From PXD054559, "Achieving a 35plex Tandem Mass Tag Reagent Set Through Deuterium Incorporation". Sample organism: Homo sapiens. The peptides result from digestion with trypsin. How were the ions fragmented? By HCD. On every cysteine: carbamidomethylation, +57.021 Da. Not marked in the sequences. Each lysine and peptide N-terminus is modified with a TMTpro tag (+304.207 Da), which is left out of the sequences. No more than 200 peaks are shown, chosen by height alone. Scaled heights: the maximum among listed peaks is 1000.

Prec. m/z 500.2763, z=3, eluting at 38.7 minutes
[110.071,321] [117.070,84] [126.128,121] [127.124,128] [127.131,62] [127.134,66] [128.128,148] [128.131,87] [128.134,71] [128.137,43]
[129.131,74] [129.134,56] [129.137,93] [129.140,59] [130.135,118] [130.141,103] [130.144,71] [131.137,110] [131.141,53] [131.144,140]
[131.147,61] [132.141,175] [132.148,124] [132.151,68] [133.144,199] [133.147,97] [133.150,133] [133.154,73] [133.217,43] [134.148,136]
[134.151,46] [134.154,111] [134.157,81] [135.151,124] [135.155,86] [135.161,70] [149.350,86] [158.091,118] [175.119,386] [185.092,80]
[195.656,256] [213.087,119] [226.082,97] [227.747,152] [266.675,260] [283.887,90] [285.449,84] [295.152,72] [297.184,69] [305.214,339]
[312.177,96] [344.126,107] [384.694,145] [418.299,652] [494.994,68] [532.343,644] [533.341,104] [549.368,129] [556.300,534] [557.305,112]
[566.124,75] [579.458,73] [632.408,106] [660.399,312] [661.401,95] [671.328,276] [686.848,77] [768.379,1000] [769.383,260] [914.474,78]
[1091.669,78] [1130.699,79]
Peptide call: LNQAPDMLHR
Confidence: 0.99
Competing matches: none
PTMs: only the fixed ones; Formula: C58[13C]7H108N18[15N]2O18S; Precursor mass error: +1.6 ppm; Bonds covered: 8 of 9; Species: Homo sapiens; Neutral mass: 1497.807 Da
Fragment annotation: 768.379: y6, 418.299: b1, 532.343: b2, 556.300: y4, 175.119: y1, 305.214: tag ion, 110.071: imm H, 660.399: b3, 671.328: y5, 769.383: y6 isotope, 133.144: reporter ion, 132.141: reporter ion, 128.128: reporter ion, 384.694: y6++, 131.144: reporter ion, 134.148: reporter ion, 133.150: reporter ion, 127.124: reporter ion, 132.148: reporter ion, 135.151: reporter ion, 126.128: reporter ion, 213.087: internal PD, 130.135: reporter ion, 158.091: y1-NH3, 557.305: y4 isotope, 134.154: reporter ion, 131.137: reporter ion, 344.126: internal PDM, 632.408: a3, 533.341: b2 isotope, 130.141: reporter ion, 133.147: reporter ion, 312.177: y2, 661.401: b3 isotope, 129.137: reporter ion, 128.131: reporter ion, 135.155: reporter ion, 134.157: reporter ion, 185.092: internal PD-CO, 129.131: reporter ion, 133.154: reporter ion, 295.152: y2-NH3, 128.134: reporter ion, 130.144: reporter ion, 135.161: reporter ion, 132.151: reporter ion, 127.134: reporter ion, 127.131: reporter ion, 131.147: reporter ion, 129.140: reporter ion, 129.134: reporter ion, 131.141: reporter ion, 134.151: reporter ion, 128.137: reporter ion